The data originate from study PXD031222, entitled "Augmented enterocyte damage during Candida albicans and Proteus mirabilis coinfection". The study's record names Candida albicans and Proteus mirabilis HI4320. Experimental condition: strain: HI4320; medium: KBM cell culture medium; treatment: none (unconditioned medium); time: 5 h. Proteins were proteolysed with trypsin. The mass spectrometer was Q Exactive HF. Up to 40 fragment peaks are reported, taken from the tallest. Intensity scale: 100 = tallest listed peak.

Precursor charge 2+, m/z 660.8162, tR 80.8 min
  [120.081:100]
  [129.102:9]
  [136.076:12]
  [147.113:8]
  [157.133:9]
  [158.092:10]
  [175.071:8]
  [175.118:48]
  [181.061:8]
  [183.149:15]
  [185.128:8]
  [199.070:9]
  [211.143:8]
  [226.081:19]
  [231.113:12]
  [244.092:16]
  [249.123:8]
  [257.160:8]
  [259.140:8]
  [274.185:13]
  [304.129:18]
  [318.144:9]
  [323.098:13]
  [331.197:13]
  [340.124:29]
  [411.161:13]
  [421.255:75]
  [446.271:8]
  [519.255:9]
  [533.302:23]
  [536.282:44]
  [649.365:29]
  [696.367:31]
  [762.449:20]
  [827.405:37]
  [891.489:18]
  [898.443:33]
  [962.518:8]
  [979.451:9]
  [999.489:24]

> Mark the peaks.
y1+ at 175.118 | y4+ at 446.271 | y5+ at 533.302 | y6+ at 696.367 | y7+ at 827.405 | y8+ at 898.443 | y9+ at 999.489 | b2+ at 175.071 | y1-NH3+ at 158.092 | y2-NH3+ at 259.140 | b3-H2O+ at 304.129 | internal-FT-H2O at 231.113 | internal-FT at 249.123 | F immonium at 120.081 | Y immonium at 136.076

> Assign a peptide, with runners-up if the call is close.
SSFTAMYSAVTR [99%]

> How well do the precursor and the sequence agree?
Taking 660.8163 as the calculated m/z, the error equals -0.1 ppm.

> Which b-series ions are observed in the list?
b2.

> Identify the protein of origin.
Glutathione reductase (gor, B4EZ75, Proteus mirabilis), residues 373 to 384.

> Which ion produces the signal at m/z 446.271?
The peak at m/z 446.271 is assigned to y4+, which represents the last 4 residues (AVTR), charge 1+.